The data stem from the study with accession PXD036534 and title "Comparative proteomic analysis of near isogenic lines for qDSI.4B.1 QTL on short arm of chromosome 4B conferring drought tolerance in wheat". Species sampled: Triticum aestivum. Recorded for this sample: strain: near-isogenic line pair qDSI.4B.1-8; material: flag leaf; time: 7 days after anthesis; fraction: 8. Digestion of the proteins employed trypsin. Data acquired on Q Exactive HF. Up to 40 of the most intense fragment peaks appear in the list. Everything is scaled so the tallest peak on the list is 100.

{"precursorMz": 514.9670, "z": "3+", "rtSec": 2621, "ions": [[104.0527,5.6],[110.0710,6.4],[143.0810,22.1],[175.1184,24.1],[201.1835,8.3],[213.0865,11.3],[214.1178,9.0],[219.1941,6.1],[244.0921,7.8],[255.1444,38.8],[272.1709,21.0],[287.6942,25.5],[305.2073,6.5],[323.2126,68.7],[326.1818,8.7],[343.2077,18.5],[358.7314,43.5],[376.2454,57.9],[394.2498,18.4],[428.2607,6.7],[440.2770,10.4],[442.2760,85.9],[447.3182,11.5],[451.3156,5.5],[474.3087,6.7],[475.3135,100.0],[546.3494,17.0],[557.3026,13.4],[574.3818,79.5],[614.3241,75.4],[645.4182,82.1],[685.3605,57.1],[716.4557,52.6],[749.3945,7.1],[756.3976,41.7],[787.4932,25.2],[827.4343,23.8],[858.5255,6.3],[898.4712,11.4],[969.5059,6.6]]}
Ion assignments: 175.1184 -> y1 +R, 272.1709 -> y2 +P, 343.2077 -> y3 +A, 442.2760 -> y4 +V, 557.3026 -> y5 +D, 614.3241 -> y6 +G, 685.3605 -> y7 +A, 756.3976 -> y8 +A, 827.4343 -> y9 +A, 898.4712 -> y10 +A, 969.5059 -> y11 +A, 376.2454 -> b1 +(+304.21)-A, 475.3135 -> b2 +V, 574.3818 -> b3 +V, 645.4182 -> b4 +A, 716.4557 -> b5 +A, 787.4932 -> b6 +A, 858.5255 -> b7 +A, 255.1444 -> y2-NH3, 326.1818 -> y3-NH3, 447.3182 -> a2, 143.0810 -> internal-AA, 214.1178 -> internal-AAA, 244.0921 -> internal-AGD
What it could be:
  (+304.21)-AVVAAAAAGDVAPR (confidence 99%)
Bonds covered: 13 of 13 | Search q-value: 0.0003 | Measured neutral mass: 1541.879 Da